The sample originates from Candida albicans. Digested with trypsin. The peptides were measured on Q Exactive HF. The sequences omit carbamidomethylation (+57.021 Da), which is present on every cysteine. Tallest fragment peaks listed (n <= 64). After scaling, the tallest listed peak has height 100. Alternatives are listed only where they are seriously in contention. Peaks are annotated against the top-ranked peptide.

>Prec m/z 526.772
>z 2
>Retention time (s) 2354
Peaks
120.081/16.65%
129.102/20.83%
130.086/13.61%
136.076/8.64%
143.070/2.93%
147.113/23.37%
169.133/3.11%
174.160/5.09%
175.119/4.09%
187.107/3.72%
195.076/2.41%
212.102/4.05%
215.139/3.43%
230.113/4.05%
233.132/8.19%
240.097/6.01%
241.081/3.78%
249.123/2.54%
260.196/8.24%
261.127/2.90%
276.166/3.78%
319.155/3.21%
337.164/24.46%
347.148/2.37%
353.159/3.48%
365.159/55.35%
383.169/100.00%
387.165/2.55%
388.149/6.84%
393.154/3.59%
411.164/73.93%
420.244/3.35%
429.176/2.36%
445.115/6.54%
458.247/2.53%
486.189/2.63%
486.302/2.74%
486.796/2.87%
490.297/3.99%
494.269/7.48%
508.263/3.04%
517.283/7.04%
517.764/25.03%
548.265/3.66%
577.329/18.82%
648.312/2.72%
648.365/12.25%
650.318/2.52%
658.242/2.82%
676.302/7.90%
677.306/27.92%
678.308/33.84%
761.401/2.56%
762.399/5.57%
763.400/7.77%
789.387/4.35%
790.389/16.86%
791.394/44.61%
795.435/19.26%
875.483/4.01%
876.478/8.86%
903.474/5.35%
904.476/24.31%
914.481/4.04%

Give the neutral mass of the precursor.
1051.529 Da, from (m/z − 1.00728) × 2.

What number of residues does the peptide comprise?
Number of residues: 9.

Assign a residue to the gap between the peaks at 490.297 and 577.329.
It works out to 87.032, which fits serine (S) (residue mass 87.032).

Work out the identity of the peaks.
175.12 is y1, 276.17 is y2, 490.30 is y4, 577.33 is y5, 648.37 is y6, 795.44 is y7, 240.10 is b2-H2O, 241.08 is b2-NH3, 387.17 is b3-H2O, 388.15 is b3-NH3, 230.11 is a2, 517.76 is precursor-H2O^2, 120.08 is imm(F)

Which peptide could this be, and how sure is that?
1) QEFASTITR - 99%

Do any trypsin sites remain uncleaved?
No missed cleavages.

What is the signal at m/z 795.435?
The m/z 795.435 peak is y7, meaning the last 7 residues (FASTITR), charge 1+.

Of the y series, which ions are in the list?
y1, y2, y4, y5, y6 and y7.